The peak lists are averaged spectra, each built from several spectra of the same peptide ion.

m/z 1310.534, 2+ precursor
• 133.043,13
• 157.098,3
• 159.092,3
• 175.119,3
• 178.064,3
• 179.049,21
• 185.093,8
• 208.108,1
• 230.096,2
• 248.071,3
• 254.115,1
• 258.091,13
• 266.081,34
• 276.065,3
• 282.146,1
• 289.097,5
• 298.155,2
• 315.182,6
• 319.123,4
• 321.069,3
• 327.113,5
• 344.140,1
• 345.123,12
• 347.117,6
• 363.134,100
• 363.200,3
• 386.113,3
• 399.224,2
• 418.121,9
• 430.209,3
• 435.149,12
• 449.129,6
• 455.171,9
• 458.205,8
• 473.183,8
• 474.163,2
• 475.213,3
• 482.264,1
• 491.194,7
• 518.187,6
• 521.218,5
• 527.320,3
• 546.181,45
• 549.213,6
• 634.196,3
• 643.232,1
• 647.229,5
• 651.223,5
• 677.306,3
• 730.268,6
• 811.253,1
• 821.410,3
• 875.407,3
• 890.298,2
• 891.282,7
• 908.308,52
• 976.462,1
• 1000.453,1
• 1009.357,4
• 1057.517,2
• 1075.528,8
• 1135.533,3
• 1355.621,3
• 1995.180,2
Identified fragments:
179.049 → y1 +C(+57.02)
266.081 → y2 +S
491.194 → y4 +QP
651.223 → y5 +C(+57.02)
811.253 → y6 +C(+57.02)
908.308 → y7 +P
1009.357 → y8 +T
363.134 → b3 +TTC(+57.02)
549.213 → b4 +W
677.306 → b5 +K
875.407 → b7 +PT
976.462 → b8 +T
1075.528 → b9 +V
248.071 → y2-H2O
473.183 → y4-H2O
474.163 → y4-NH3
634.196 → y5-NH3
890.298 → y7-H2O
891.282 → y7-NH3
185.093 → b2-H2O
345.123 → b3-H2O
1057.517 → b9-H2O
521.218 → a4
230.096 → int(PC(+57.02)-CO)
258.091 → int(PC(+57.02))
289.097 → int(C(+57.02)Q)
315.182 → int(WK)
319.123 → int(C(+57.02)W-CO)
321.069 → int(C(+57.02)C(+57.02))
347.117 → int(C(+57.02)W)
399.224 → int(PTTV)
418.121 → int(PC(+57.02)C(+57.02))
449.129 → int(C(+57.02)C(+57.02)Q)
475.213 → int(C(+57.02)WK)
546.181 → int(PC(+57.02)C(+57.02)Q)
643.232 → int(PC(+57.02)C(+57.02)QP)
730.268 → int(PC(+57.02)C(+57.02)QPS)
133.043 → immonium C(cam)
159.092 → immonium W
Top hit: TTC(+57.02)WKPTTVTTC(+57.02)SSTPC(+57.02)C(+57.02)QPSC(+57.02)
Estimated confidence: 99%
Modified residues: carbamidomethylation on C3, carbamidomethylation on C12, carbamidomethylation on C17, carbamidomethylation on C18 and carbamidomethylation on C22 | Formula: C104H166N30O39S5 | Matched intensity: 83% | Backbone bonds with an ion: 13 of 21

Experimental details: Source organism: Homo sapiens. Ions fragmented via HCD.